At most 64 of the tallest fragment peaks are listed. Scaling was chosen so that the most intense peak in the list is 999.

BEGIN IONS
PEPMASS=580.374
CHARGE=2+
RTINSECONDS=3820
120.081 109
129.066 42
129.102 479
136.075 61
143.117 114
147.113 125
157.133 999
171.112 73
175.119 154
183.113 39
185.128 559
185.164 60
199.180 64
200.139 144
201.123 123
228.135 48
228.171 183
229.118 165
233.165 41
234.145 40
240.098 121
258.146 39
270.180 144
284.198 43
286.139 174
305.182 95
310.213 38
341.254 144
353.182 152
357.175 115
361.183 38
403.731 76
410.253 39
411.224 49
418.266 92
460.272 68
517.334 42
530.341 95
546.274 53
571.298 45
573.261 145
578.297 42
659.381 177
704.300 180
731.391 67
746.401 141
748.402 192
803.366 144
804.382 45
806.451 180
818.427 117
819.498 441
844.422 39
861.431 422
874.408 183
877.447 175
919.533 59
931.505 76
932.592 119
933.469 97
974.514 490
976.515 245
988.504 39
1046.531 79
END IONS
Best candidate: VKIPVIVTYK, 0.90
Elemental formula: C57H98N12O13
Calculated monoisotopic mass: 1158.7376 Da
Matched intensity: 17%
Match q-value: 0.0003
Residues whose order the peaks leave open: V1-K2, P4-V7, T8-Y9
Fragment ions: 129.102 -> y1-18, 136.075 -> immonium Y, 147.113 -> y1, 228.171 -> b2, 341.254 -> b3, 410.253 -> y7(2+), 411.224 -> y3, 819.498 -> y7
Likely also present: DGIAVMPDADR, 2+, precursor 580.27. Ions: 175.119 -> y1, 286.139 -> b3, 357.175 -> b4, 361.183 -> y3, 573.261 -> y5, 704.300 -> y6, 874.408 -> y8

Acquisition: The enzyme used for digestion was trypsin. Spectra were recorded on Orbitrap Exploris 480 using HCD fragmentation.